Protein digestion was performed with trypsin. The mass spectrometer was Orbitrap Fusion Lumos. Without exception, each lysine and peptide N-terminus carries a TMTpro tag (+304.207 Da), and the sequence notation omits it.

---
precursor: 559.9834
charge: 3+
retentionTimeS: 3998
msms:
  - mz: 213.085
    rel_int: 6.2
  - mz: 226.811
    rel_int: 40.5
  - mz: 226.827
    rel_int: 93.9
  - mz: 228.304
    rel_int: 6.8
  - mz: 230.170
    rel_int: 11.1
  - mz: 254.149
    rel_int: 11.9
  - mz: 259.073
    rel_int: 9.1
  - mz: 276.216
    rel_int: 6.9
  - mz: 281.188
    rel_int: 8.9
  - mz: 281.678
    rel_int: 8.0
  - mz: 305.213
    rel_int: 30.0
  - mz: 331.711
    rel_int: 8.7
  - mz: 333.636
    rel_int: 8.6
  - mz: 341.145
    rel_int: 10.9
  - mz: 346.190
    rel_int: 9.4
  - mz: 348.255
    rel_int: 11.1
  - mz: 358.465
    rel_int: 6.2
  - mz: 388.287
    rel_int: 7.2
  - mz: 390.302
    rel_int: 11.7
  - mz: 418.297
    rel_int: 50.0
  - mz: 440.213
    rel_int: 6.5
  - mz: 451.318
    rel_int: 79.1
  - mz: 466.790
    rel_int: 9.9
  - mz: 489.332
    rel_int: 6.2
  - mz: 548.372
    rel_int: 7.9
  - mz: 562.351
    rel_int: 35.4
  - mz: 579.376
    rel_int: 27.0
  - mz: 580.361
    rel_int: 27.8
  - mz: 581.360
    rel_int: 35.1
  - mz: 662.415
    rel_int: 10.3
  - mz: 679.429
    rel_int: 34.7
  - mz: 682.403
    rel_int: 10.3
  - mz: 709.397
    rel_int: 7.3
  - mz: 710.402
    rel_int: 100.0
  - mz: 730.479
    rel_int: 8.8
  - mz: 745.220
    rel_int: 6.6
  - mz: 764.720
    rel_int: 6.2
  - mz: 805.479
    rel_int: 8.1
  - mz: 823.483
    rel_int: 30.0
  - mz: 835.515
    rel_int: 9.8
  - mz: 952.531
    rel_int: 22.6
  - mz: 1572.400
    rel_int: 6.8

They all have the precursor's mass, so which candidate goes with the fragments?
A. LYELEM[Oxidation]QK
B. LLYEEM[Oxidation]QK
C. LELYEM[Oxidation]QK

Answer: A
The counts of b and y ions that match are 7 for A, 5 for B and 5 for C.

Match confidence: 0.99
Labelled peaks:
| m/z | ion |
|---|---|
| 710.402 | b3 |
| 451.318 | y1 |
| 418.297 | b1 |
| 562.351 | y2-NH3 |
| 581.360 | b2 |
| 305.213 | cleaved tag |
| 823.483 | b4 |
| 579.376 | y2 |
| 952.531 | b5 |
| 390.302 | a1 |
| 682.403 | a3 |
| 662.415 | y3-CH4SO |
| 805.479 | b4-H2O |
| 281.678 | y2-NH3^2 |